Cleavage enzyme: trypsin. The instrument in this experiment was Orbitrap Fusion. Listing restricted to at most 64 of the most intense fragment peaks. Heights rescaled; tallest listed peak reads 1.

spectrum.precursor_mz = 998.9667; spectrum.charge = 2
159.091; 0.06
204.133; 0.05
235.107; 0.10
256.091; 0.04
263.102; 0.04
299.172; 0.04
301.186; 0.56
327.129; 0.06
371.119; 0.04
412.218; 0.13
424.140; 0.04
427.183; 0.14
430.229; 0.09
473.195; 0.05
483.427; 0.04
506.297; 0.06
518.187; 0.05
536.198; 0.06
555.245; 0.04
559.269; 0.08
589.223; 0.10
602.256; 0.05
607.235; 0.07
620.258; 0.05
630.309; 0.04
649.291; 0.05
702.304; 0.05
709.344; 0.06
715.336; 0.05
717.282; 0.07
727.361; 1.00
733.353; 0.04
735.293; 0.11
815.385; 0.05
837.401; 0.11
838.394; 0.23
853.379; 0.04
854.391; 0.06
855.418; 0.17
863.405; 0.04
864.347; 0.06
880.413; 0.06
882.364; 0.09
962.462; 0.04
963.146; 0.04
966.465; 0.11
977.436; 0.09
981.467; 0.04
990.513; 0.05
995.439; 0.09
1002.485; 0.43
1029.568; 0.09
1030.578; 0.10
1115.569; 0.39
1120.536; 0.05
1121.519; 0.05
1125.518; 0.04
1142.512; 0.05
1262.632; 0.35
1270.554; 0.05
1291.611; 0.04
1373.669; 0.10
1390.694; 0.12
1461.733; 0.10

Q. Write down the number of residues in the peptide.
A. 18 residues long.

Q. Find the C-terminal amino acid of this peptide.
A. Lysine, K.

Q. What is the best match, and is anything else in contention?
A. DFN[+0.9840]GTAQFLFQPAEEPGK
Match confidence: 0.98
Other candidates: none in contention

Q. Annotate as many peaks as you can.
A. y2 +GK (204.13); y3 +P (301.19); y4 +E (430.23); y5 +E (559.27); y6 +A (630.31); y7 +P (727.36); y8 +Q (855.42); y9 +F (1002.49); y10 +L (1115.57); y11 +F (1262.63); y12 +Q (1390.69); y13 +A (1461.73); b2 +DF (263.10); b5 +N[+0.9840]GT (536.20); b6 +A (607.24); b7 +Q (735.29); b8 +F (882.36); b9 +L (995.44); b10 +F (1142.51); y4-H2O (412.22); y7-H2O (709.34); y8-H2O (837.40); y8-NH3 (838.39); y12-NH3 (1373.67); b5-H2O (518.19); b6-H2O (589.22); b7-H2O (717.28); b8-H2O (864.35); b9-H2O (977.44); a2 (235.11); internal PAEE (427.18)

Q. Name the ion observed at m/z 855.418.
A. What appears at m/z 855.418 is y8, namely the last 8 residues (QPAEEPGK), charge 1+.

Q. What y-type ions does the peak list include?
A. y2, y3, y4, y5, y6, y7, y8, y9, y10, y11, y12 and y13.

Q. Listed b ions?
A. b2, b5, b6, b7, b8, b9 and b10.

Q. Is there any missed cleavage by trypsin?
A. Missed cleavages: none.